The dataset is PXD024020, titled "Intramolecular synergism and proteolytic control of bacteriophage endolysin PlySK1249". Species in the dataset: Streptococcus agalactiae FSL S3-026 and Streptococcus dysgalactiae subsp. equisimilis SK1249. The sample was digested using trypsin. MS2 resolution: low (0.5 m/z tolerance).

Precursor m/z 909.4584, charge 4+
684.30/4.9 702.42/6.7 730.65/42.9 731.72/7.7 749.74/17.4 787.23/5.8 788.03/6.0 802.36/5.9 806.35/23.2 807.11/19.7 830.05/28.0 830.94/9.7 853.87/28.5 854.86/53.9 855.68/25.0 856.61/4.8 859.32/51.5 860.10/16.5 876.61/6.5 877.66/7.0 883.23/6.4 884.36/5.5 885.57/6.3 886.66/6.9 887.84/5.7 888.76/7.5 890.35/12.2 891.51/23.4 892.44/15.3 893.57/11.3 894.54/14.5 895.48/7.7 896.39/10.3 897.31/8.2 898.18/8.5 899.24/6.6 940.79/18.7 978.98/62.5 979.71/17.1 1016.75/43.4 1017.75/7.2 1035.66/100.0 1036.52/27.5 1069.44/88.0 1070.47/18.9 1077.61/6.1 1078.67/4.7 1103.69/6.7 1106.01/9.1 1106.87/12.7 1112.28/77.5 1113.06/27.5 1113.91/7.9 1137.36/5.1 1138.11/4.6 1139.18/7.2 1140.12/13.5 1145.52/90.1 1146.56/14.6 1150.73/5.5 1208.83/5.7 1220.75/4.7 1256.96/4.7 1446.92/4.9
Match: AMVETGIDFLAAGIGNIHGPYPANWEGLDLDHLK (fairly confident, 90%)
Modified residues: none; Elemental formula: C165H248N42O49S; Precursor error: +3.3 ppm; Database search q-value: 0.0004
Fragment ions: 684.30 is b7-18, 702.42 is b7, 730.65 is y19^3+, 749.74 is y20^3+, 806.35 is y22^3+, 830.05 is y23^3+, 891.51 is y25^3+, 978.98 is y27^3+, 1035.66 is y29^3+, 1077.61 is b10, 1078.67 is b10 M+1, 1112.28 is y31^3+, 1446.92 is b15